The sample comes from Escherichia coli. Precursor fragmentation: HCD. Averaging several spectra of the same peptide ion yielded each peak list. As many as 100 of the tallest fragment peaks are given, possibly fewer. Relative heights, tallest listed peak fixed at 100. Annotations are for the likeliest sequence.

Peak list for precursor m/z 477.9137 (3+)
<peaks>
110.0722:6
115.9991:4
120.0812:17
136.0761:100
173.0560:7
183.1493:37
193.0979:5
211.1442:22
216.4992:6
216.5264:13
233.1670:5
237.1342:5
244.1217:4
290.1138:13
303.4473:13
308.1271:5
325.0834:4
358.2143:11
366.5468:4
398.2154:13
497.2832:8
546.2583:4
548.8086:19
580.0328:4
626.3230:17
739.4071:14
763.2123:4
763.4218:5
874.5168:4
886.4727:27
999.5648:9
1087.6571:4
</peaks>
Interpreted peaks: y3 398.2154, y4 497.2832, y5 626.3230, y6 739.4071, y7 886.4727, y8 999.5648, y9(2+) 548.8086, b2 173.0560, b5 546.2583, a3 308.1271, int PL-28 183.1493, int PL 211.1442, int VH 237.1342, int PLF 358.2143, immonium H 110.0722, immonium F 120.0812, immonium Y 136.0761
Potential peptides: {"N(deam)GYPLFIEVHNK": "high"}
PTMs: deamidation on N1 | Theoretical neutral mass: 1430.7194 Da | Intensity explained: 78%